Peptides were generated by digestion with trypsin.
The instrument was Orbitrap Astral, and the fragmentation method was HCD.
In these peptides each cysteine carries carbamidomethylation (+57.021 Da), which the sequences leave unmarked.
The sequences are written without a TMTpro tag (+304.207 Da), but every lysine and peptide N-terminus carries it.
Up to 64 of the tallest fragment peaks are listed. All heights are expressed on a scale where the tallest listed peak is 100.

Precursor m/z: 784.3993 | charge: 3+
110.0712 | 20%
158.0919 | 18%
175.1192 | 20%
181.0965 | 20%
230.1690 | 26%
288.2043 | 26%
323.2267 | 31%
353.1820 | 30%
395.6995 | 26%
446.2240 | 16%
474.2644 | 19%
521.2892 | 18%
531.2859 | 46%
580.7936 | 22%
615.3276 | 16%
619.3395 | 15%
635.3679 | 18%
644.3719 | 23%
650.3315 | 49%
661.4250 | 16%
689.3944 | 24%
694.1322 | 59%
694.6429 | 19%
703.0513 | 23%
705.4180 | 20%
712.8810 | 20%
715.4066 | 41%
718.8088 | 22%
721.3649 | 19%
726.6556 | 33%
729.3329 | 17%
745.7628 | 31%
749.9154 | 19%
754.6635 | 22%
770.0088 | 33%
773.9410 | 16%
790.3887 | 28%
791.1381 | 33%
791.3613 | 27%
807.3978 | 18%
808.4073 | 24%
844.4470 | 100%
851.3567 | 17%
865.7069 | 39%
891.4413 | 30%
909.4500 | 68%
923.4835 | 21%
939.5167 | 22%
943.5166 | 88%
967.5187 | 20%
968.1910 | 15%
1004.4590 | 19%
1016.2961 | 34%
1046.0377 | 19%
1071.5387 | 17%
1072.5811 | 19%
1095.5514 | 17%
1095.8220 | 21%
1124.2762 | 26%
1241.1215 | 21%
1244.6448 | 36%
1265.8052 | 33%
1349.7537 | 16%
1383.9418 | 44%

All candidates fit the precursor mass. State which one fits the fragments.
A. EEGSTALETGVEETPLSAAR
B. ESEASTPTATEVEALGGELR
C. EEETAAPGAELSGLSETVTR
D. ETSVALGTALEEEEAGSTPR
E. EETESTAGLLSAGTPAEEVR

Option: B; peptide: ESEASTPTATEVEALGGELR. Totals of matched b and y ions: 5 for A, 15 for B, 1 for C, 1 for D and 1 for E.

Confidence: very high
Peak assignments:
158.0919,y1-NH3
175.1192,y1
288.2043,y2
474.2644,y4
521.2892,b2
531.2859,y5
644.3719,y6
650.3315,b3
712.8810,y14-H2O(2+)
715.4066,y7
721.3649,b4
790.3887,b5-H2O
807.3978,y16-NH3(2+)
808.4073,b5
844.4470,y8
891.4413,b6-H2O
909.4500,b6
943.5166,y9
1072.5811,y10
1244.6448,y12